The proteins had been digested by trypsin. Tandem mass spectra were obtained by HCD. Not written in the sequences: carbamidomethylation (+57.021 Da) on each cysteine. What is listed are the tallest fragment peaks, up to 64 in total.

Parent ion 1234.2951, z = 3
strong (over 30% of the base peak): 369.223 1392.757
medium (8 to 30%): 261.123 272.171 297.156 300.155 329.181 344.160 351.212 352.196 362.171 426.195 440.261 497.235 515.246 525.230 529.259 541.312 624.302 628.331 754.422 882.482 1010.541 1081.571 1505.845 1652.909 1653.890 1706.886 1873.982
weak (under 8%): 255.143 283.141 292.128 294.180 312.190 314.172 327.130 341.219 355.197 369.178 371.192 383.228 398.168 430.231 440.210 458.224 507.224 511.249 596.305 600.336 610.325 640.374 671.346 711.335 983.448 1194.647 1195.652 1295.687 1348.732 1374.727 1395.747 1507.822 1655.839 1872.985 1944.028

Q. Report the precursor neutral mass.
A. Neutral mass: 3699.863 Da; formula: (m/z − 1.00728) × 3.

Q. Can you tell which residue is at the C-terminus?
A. Arginine, written R.

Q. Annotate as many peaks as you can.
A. y2 at 272.171 | y3 at 369.223 | y4 at 440.261 | y5 at 541.312 | y6 at 640.374 | y7 at 754.422 | y8 at 882.482 | y9 at 1010.541 | y10 at 1081.571 | y11 at 1194.647 | y12 at 1295.687 | y13 at 1392.757 | y14 at 1505.845 | y15 at 1652.909 | y17 at 1872.985 | y18 at 1944.028 | b3 at 300.155 | b4 at 371.192 | b5 at 458.224 | b6 at 515.246 | b7 at 628.331 | y2-NH3 at 255.143 | y3-H2O at 351.212 | y3-NH3 at 352.196 | y13-H2O at 1374.727 | b5-H2O at 440.210 | b6-H2O at 497.235 | b7-H2O at 610.325 | a5 at 430.231 | a7 at 600.336 | PY internal at 261.123 | AGY internal at 292.128 | LPT-H2O internal at 294.180 | LPT internal at 312.190 | ASGI internal at 329.181 | PYT-H2O internal at 344.160 | SGIP internal at 355.197 | PYT internal at 362.171 | PTLA internal at 383.228 | PYTY internal at 525.230 | PYTYV internal at 624.302 | PYTYVS internal at 711.335 | y11 isotope at 1195.652 | y17 isotope at 1873.982

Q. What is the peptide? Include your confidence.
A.
1. AVEASGIPYTYVSSNAFAGYFLPTLAQQNVTAPPR, probability 99%

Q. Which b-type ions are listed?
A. b3, b4, b5, b6 and b7.

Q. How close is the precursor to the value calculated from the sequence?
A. theoretical_mz=1234.2930; error=+1.7 ppm.

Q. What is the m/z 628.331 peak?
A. The ion b7 gives the peak at m/z 628.331; it corresponds to the first 7 residues (AVEASGI), charge 1+.

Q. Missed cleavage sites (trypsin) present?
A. No missed cleavages.